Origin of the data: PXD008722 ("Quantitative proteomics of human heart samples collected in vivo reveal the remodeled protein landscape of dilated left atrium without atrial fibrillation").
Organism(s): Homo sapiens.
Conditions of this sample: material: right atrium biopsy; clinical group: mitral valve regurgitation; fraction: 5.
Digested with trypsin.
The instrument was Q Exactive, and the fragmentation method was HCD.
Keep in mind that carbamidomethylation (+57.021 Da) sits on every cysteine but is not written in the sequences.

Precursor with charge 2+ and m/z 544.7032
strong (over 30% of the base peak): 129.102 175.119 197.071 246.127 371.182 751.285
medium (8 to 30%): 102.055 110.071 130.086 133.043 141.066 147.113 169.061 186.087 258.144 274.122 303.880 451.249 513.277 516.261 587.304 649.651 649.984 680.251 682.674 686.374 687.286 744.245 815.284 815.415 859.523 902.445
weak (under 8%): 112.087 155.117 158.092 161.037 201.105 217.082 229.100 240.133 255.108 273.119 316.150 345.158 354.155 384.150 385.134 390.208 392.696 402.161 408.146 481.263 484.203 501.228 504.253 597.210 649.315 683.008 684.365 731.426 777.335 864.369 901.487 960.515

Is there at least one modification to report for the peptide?
Yes, report oxidation on M4 and oxidation on M6.

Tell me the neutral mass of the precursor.
The value is 1087.392 Da, the product of (m/z − 1.00728) and 2.

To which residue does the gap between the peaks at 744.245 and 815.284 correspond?
Between the peaks lies a gap of 71.039, matching alanine (A), for which the residue mass is 71.037.

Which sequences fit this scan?
CIAM(+15.99)CM(+15.99)DR
Confidence: 0.99

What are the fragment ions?
112.09 imm R-NH3; 133.04 a1; 158.09 y1-NH3; 175.12 y1; 246.13 a2; 273.12 y2-NH3; 274.12 b2; 345.16 b3; 408.15 y6^2+; 597.21 y4; 680.25 y5-CH4SO; 744.25 y5; 751.29 y6-CH4SO; 815.28 y6; 864.37 y7-CH4SO